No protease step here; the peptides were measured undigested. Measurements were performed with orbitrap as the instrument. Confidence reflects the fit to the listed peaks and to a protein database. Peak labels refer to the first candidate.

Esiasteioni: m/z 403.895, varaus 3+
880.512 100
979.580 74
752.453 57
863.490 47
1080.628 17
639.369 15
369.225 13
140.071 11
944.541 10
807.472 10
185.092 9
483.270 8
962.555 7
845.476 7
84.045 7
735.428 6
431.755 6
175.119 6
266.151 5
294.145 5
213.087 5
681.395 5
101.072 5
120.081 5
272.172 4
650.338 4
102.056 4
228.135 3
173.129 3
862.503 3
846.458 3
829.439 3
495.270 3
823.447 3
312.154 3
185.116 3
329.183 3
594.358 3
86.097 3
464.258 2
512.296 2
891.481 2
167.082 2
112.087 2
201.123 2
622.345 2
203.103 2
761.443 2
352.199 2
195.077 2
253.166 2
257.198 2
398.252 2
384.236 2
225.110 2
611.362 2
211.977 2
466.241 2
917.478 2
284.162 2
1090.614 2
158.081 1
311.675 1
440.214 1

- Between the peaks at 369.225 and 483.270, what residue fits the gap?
  Between the peaks lies a gap of 114.045, matching asparagine (N), for which the residue mass is 114.043.

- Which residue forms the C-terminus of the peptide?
  That is arginine (R).

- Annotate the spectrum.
  175.119 is y1 +R | 272.172 is y2 +P | 369.225 is y3 +P | 185.116 is y3++ | 483.270 is y4 +N | 639.369 is y5 +R | 752.453 is y6 +L | 880.512 is y7 +Q | 979.580 is y8 +V | 1080.628 is y9 +T | 352.199 is y3-NH3 | 466.241 is y4-NH3 | 622.345 is y5-NH3 | 311.675 is y5-NH3++ | 735.428 is y6-NH3 | 863.490 is y7-NH3 | 962.555 is y8-NH3 | 213.087 is b2-H2O | 312.154 is b3-H2O | 440.214 is b4-H2O | 823.447 is b7-H2O | 102.056 is a1 | 203.103 is a2 | 173.129 is internal-TV-CO | 201.123 is internal-TV | 228.135 is internal-VQ | 329.183 is internal-TVQ | 384.236 is internal-LRN | 398.252 is internal-QLR | 512.296 is internal-QLRN | 84.045 is Imm-E-H2O | 86.097 is Imm-L/I | 101.072 is Imm-Q | 112.087 is Imm-R-NH3

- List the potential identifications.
  ETVQLRNPPR
ID confidence: 99%

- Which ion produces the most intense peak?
  At m/z 880.512 the ion is y7, which denotes the last 7 residues (QLRNPPR), charge 1+.

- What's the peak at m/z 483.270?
  You are looking at y4 at m/z 483.270, which corresponds to the last 4 residues (NPPR), charge 1+.

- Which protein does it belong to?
  Serine/threonine-protein kinase 4 (STK4, Q13043), residues 2 to 11.

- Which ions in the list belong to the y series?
  y1, y2, y3, y4, y5, y6, y7, y8 and y9.